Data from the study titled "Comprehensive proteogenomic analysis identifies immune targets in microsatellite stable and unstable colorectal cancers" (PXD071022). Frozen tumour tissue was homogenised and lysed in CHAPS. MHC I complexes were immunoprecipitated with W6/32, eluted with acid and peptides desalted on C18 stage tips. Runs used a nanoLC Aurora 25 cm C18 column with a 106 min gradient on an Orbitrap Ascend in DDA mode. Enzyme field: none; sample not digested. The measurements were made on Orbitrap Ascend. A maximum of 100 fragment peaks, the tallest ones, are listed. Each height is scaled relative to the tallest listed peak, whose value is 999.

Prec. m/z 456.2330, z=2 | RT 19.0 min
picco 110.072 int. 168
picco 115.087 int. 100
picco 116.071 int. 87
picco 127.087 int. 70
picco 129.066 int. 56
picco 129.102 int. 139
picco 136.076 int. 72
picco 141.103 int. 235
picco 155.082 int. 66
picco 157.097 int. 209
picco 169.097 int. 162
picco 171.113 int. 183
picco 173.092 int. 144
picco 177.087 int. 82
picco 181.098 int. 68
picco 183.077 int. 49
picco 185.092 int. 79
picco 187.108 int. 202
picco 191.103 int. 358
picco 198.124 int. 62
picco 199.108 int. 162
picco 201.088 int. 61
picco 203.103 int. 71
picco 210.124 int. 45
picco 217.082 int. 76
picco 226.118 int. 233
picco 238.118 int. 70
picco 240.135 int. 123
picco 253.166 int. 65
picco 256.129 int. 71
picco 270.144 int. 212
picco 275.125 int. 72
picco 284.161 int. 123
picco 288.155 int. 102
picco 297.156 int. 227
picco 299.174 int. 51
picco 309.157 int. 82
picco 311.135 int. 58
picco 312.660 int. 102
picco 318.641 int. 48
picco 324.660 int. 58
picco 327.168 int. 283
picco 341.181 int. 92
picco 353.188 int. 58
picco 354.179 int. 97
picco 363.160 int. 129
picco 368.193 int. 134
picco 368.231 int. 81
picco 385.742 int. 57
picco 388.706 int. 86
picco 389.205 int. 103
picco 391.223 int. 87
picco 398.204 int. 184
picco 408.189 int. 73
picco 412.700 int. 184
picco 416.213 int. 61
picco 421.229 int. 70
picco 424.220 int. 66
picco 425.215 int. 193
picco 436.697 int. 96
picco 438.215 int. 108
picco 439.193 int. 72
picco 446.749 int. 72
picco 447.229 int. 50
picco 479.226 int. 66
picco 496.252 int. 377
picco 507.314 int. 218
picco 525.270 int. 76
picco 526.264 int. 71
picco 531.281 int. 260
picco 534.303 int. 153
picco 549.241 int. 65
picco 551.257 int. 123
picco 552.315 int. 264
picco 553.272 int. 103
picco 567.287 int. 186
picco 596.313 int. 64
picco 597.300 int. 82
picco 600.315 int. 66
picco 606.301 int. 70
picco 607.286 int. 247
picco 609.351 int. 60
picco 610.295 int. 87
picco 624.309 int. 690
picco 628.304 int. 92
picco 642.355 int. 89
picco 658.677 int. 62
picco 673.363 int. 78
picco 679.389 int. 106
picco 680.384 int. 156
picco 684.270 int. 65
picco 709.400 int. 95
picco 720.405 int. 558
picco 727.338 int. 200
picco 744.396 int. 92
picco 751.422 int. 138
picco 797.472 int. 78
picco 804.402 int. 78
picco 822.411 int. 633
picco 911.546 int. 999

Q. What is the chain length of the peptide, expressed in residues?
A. 10 residues.

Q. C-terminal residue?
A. Alanine, i.e. A.

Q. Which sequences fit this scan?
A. APQAQAGPTA
Posterior probability: 99%

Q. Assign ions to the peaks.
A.
a_2	141.103
b_2	169.097
y_2-H2O	173.092
y_2	191.103
int(AGP)	226.118
int(GPT-H2O)	238.118
int(GPT)	256.129
y_3-H2O	270.144
y_3	288.155
b_3	297.156
y_4-H2O	327.168
int(QAGP)	354.179
b_4	368.193
y_5-H2O	398.204
y_5	416.213
int(PQAQ)	425.215
p-H2O²⁺	447.229
b_5-NH3	479.226
b_5	496.252
y_6-H2O	526.264
int(PQAQAG)	553.272
b_6	567.287
a_7	596.313
y_7-H2O	597.300
b_7-H2O	606.301
b_7-NH3	607.286
b_7	624.309
b_9-H2O	804.402
b_9	822.411

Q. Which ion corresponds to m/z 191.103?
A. It is y_2 at m/z 191.103: the last 2 residues (TA), charge 1+.